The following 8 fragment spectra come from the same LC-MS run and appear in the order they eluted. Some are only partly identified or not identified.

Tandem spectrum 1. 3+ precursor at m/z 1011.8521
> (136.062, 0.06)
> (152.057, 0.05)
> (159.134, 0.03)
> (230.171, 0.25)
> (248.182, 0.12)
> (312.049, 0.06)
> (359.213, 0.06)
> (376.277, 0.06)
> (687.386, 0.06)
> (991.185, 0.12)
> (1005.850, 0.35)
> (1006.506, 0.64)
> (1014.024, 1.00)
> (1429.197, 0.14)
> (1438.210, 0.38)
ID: (tmt)-EQSIFGDHRDEEEETHMK(tmt)K(tmt) as its M+1 isotope
Assignment confidence: weak, 60%
Other possibilities: none of these - weak, 40%
Ions assigned: {"y1": 376.277, "y12++": 1014.024, "b1": 359.213, "b4": 687.386, "b7": 1006.506, "precursor-NH3+++": 1005.850, "tag ion": 230.171}

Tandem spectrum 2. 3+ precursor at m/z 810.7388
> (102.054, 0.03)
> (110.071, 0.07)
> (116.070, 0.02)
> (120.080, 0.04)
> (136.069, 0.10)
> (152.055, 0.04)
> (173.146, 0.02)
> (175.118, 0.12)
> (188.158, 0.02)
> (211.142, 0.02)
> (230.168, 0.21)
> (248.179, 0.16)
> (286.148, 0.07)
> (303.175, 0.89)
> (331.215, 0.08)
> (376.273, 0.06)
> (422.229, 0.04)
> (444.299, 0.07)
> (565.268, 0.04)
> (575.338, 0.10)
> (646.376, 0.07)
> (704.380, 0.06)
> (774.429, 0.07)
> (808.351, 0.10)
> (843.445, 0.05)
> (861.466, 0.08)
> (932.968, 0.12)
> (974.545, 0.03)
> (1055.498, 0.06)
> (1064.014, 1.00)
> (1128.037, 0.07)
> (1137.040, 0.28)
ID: (tmt)-TLMAQSIYGGRVDNEFDQR as its M+1 isotope
Assignment confidence: very strong, 99%
Molecular formula: C101[13C]4H166N29[15N]O34S
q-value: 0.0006
Source protein: Cytoplasmic dynein 1 heavy chain 1 (DYNC1H1, Q14204)
Taxon: Homo sapiens
Ions assigned: {"y1": 175.118, "y2": 303.175, "y4": 565.268, "y6": 808.351, "b1": 331.215, "b2": 444.299, "b3": 575.338, "b4": 646.376, "b5": 774.429, "b6": 861.466, "b7": 974.545, "b11++": 704.380, "b15++": 932.968, "b17++": 1064.014, "b18++": 1128.037, "y2-NH3": 286.148, "b6-H2O": 843.445, "b17-NH3++": 1055.498, "imm. E": 102.054, "imm. F": 120.080, "tag ion": 230.168}

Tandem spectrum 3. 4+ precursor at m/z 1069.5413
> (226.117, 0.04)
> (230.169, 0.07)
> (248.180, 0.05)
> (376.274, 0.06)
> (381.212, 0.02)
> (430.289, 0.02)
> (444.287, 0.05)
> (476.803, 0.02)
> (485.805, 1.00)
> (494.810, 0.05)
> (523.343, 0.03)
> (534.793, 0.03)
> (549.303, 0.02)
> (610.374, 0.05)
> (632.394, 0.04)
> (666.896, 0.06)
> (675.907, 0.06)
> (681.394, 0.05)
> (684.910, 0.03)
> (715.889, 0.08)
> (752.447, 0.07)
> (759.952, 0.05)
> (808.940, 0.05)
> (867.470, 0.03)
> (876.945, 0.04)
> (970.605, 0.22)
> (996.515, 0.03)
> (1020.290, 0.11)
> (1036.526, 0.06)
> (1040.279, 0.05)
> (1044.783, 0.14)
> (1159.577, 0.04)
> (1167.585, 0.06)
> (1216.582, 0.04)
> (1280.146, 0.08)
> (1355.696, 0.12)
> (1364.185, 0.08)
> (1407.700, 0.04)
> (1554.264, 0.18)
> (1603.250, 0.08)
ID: (tmt)-AK(tmt)TQT(ph)PPVSPAPQPTEERLPSS(ph)PVYEDAASFK(tmt) as its M+2 isotope
Assignment confidence: moderate, 65%
Other possibilities: (tmt)-AK(tmt)TQT(ph)PPVSPAPQPTEERLPS(ph)SPVYEDAASFK(tmt) as its M+2 isotope - very weak, 10%; (tmt)-AK(tmt)TQTPPVS(ph)PAPQPTEERLPSS(ph)PVYEDAASFK(tmt) as its M+2 isotope - very weak, 5%; (tmt)-AK(tmt)TQT(ph)PPVSPAPQPT(ph)EERLPSSPVYEDAASFK(tmt) as its M+2 isotope - very weak, 5%; none of these - very weak, 15%
Too few site-determining ions to place the modification firmly.
Source protein: Src substrate cortactin (CTTN, Q14247)
Taxon: Homo sapiens
Ions assigned (first sequence): {"y1": 376.274, "y2": 523.343, "y3": 610.374, "y5": 752.447, "y6": 867.470, "y7": 996.515, "y8": 1159.577, "y10": 1355.696, "y19++": 1216.582, "b4++": 444.287, "b5++": 534.793, "b11++": 808.940, "y19-H3PO4++": 1167.585, "y21-H3PO4++": 1280.146, "y23-H3PO4++": 1364.185, "y24-H3PO4++": 1407.700, "b5-H3PO4": 970.605, "b5-H3PO4++": 485.805, "b8-H3PO4++": 632.394, "b9-H3PO4++": 675.907, "b9-H2O++": 715.889, "b11-H3PO4++": 759.952, "internal-PQ": 226.117, "internal-PPVS": 381.212, "internal-PPVSPA": 549.303, "tag ion": 230.169}

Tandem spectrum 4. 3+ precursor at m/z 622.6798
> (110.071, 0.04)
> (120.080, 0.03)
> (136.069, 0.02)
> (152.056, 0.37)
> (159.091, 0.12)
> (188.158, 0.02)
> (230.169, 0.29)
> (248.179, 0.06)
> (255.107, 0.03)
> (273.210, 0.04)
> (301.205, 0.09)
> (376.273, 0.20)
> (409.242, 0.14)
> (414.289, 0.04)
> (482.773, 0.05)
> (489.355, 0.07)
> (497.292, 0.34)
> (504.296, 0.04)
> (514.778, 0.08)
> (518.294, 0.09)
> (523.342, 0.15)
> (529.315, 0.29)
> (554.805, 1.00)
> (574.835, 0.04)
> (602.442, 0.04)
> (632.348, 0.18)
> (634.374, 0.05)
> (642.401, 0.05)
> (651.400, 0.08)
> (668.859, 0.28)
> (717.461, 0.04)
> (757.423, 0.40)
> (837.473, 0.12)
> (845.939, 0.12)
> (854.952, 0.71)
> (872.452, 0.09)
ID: (tmt)-ALDLDDRWQFK(tmt) as its M+1 isotope
Assignment confidence: very strong, 99%
Molecular formula: C80[13C]8H135N19[15N]2O23
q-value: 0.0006
Source protein: BRCA1-A complex subunit Abraxas 1 (ABRAXAS1, Q6UWZ7)
Taxon: Homo sapiens
Ions assigned: {"y1": 376.273, "y2": 523.342, "y3": 651.400, "y4": 837.473, "y5++": 497.292, "y6++": 554.805, "y8++": 668.859, "b1": 301.205, "b2": 414.289, "b3": 529.315, "b4": 642.401, "b5": 757.423, "b6": 872.452, "b7++": 514.778, "y3-NH3": 634.374, "a1": 273.210, "imm. F": 120.080, "imm. W": 159.091, "tag ion": 230.169}

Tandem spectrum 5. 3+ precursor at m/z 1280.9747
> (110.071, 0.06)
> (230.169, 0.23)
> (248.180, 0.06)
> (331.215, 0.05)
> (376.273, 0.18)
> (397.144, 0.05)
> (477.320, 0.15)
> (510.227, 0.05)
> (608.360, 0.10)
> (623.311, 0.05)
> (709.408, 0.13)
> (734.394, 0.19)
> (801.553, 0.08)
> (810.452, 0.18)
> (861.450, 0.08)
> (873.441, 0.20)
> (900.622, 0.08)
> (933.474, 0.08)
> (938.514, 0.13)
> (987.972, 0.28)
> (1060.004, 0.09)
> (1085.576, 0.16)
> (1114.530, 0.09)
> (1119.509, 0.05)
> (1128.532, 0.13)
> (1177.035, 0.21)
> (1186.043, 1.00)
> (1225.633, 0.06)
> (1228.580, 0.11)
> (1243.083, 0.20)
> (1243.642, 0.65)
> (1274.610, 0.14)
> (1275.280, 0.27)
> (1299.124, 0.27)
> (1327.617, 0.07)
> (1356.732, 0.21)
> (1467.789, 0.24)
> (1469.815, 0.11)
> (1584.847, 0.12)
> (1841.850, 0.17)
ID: (tmt)-TIK(tmt)VEC(cam)YDYDNDGSHDLIGTFQTTMTK(tmt) as its M+1 isotope
Assignment confidence: very strong, 99%
Molecular formula: C159[13C]12H266N37[15N]3O55S2
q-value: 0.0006
Source protein: Copine-3 (CPNE3, O75131)
Taxon: Homo sapiens
Ions assigned: {"y1": 376.273, "y2": 477.320, "y3": 608.360, "y4": 709.408, "y5": 810.452, "y6": 938.514, "y7": 1085.576, "y9": 1243.642, "y10": 1356.732, "y11": 1469.815, "y12": 1584.847, "y13++": 861.450, "y15++": 933.474, "b1": 331.215, "b3": 801.553, "b4": 900.622, "b8": 1467.789, "b8++": 734.394, "b10++": 873.441, "b12++": 987.972, "b14++": 1060.004, "b15++": 1128.532, "b16++": 1186.043, "b18++": 1299.124, "y9-H2O": 1225.633, "b15-H2O++": 1119.509, "b16-H2O++": 1177.035, "internal-DGSH": 397.144, "imm. H": 110.071, "tag ion": 230.169}

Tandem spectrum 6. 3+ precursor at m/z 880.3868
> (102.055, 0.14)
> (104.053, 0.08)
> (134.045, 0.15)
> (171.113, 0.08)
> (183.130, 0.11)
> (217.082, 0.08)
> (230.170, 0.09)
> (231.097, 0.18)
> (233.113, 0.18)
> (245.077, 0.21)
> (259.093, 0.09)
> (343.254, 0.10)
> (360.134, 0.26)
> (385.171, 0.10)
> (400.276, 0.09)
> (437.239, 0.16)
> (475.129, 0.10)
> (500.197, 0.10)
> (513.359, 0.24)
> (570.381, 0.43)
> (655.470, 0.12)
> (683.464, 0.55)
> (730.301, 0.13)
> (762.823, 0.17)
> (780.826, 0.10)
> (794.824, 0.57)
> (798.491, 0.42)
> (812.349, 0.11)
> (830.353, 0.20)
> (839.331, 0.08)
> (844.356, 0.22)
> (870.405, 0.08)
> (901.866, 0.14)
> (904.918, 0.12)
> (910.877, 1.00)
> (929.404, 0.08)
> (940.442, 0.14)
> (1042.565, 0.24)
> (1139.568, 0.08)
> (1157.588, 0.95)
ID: (tmt)-VTEEMPPLEGDDDTSRM(ox)EEVD
Assignment confidence: very weak, 25%
Other possibilities: (tmt)-VTEEM(ox)PPLEGDDDTSRMEEVD - very weak, 5%; none of these - moderate, 70%
Too few site-determining ions to place the modification firmly.
Ions assigned (first sequence): {"y1": 134.045, "y2": 233.113, "y16++": 910.877, "y16-H2O++": 901.866, "imm. E": 102.055, "imm. M": 104.053, "tag ion": 230.170}

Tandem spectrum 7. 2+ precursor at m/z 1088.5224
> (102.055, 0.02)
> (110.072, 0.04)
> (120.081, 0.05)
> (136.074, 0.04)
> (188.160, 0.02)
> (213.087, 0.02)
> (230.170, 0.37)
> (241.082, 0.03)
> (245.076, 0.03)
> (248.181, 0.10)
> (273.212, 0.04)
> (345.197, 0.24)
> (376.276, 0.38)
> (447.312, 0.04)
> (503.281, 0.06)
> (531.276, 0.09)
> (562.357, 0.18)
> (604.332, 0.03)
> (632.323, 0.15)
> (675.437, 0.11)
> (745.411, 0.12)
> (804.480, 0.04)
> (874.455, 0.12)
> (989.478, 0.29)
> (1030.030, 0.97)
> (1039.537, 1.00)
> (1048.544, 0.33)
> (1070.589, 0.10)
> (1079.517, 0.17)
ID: (tmt)-DWTLEDS(ph)SQELWK(tmt) as its M+1 isotope
Assignment confidence: weak, 55%
Other possibilities: (tmt)-DWTLEDSS(ph)QELWK(tmt) as its M+1 isotope - weak, 40%
Too few site-determining ions to place the modification firmly.
Source protein: Zinc finger and BTB domain-containing protein 18 (ZBTB18, Q99592)
Taxon: Homo sapiens
Ions assigned (first sequence): {"y1": 376.276, "y2": 562.357, "y3": 675.437, "y4": 804.480, "b1": 345.197, "b2": 531.276, "b3": 632.323, "b4": 745.411, "b5": 874.455, "b6": 989.478, "a2": 503.281, "a3": 604.332, "precursor-NH3++": 1079.517, "imm. E": 102.055, "tag ion": 230.170}

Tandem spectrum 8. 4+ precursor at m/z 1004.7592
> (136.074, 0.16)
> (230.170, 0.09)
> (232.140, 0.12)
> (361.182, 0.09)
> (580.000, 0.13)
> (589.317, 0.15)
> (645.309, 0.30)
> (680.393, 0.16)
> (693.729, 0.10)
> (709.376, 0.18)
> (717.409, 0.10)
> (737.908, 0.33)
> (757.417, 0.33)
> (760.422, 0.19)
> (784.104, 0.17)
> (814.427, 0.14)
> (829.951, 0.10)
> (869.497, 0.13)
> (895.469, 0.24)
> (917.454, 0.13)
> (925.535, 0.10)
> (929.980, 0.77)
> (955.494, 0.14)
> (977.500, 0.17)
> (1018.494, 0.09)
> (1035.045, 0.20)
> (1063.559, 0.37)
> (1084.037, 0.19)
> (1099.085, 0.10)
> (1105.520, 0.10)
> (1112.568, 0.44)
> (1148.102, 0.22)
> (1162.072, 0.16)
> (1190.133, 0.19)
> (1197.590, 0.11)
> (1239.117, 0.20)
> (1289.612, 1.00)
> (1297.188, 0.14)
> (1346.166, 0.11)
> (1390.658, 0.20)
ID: (tmt)-LSEMSVTLLRDPSM(ox)S(ph)PLGVATLTPSSTC(cam)PSLVEGR as its M+2 isotope
Assignment confidence: moderate, 70%
Other possibilities: (tmt)-LSEMSVTLLRDPSM(ox)SPLGVAT(ph)LTPSSTC(cam)PSLVEGR as its M+2 isotope - very weak, 10%; none of these - very weak, 20%
Too few site-determining ions to place the modification firmly.
Ions assigned (first sequence): {"y2": 232.140, "y3": 361.182, "y7": 757.417, "y8": 917.454, "y9": 1018.494, "y10": 1105.520, "y12": 1289.612, "y12++": 645.309, "y13": 1390.658, "b10++": 680.393, "b11++": 737.908, "b13++": 829.951, "tag ion": 230.170}

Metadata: The specimen is from Homo sapiens. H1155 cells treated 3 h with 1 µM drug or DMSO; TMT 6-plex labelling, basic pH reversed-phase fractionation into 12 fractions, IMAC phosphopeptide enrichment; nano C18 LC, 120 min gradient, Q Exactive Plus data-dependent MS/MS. Proteolysis was carried out with trypsin.